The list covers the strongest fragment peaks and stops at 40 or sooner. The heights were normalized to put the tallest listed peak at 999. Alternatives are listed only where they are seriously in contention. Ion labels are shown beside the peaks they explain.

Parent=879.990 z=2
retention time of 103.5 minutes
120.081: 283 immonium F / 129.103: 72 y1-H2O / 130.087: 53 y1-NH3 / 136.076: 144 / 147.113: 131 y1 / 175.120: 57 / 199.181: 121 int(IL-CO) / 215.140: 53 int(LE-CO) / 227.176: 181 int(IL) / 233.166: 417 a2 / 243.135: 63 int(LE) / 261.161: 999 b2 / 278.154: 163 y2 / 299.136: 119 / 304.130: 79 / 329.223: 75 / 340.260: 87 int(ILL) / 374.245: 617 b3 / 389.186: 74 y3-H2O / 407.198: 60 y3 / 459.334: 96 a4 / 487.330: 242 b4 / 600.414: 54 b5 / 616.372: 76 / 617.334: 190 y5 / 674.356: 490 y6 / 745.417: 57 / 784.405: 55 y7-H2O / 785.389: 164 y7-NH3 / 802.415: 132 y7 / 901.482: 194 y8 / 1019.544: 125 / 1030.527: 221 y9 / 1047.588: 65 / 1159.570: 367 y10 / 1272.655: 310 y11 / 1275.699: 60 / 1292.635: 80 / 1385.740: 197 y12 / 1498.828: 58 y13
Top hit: IFILLEEVQGPLEMK - 0.99
Share of listed intensity explained: 87%
Residues whose order the peaks leave open: I1-F2, P11-L12

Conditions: Derived from Homo sapiens. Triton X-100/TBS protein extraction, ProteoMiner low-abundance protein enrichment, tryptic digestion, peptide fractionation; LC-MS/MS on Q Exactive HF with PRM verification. Sample details: material: bladder tissue; method: LC-MS/MS, Q Exactive HF. The sample was digested using trypsin. How were the ions fragmented? By HCD.